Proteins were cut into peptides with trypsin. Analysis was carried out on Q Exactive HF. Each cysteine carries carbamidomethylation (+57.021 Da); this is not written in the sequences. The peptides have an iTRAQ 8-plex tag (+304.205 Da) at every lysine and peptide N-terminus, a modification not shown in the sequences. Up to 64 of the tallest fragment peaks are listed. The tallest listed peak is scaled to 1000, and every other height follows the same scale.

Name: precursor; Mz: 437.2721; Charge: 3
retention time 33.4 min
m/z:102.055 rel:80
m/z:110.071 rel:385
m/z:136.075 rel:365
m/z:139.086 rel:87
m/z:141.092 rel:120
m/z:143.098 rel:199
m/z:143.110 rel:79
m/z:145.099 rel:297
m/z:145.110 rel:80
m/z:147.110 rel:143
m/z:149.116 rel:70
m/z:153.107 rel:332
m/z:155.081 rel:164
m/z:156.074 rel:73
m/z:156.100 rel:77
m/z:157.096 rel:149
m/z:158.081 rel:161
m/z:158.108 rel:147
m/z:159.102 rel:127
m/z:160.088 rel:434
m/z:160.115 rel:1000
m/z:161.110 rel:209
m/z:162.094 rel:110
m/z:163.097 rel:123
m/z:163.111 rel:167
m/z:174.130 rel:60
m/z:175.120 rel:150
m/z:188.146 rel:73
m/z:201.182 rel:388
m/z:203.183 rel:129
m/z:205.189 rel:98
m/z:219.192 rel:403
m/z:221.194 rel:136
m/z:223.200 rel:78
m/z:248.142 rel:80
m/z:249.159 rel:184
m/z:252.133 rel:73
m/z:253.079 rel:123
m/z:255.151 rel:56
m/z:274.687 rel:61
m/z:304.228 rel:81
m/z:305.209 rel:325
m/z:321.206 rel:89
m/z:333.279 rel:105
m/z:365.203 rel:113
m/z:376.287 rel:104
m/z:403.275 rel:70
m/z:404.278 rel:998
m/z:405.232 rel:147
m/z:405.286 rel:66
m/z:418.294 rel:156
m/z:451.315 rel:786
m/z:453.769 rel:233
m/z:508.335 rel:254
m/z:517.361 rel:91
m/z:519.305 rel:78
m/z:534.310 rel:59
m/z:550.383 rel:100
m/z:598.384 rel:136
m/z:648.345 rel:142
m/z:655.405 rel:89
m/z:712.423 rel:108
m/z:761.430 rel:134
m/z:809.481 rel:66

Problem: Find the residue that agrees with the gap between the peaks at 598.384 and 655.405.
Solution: Delta = 57.021; match: glycine (G) (residue mass 57.021).

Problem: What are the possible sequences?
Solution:
1) VPPGFGK, probability 99%

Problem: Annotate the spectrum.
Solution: 252.133 (internal PPG), 305.209 (tag ion), 376.287 (a1+), 404.278 (b1+), 451.315 (y1+), 453.769 (y6++), 508.335 (y2+), 598.384 (b3+), 655.405 (b4+), 712.423 (y4+), 809.481 (y5+)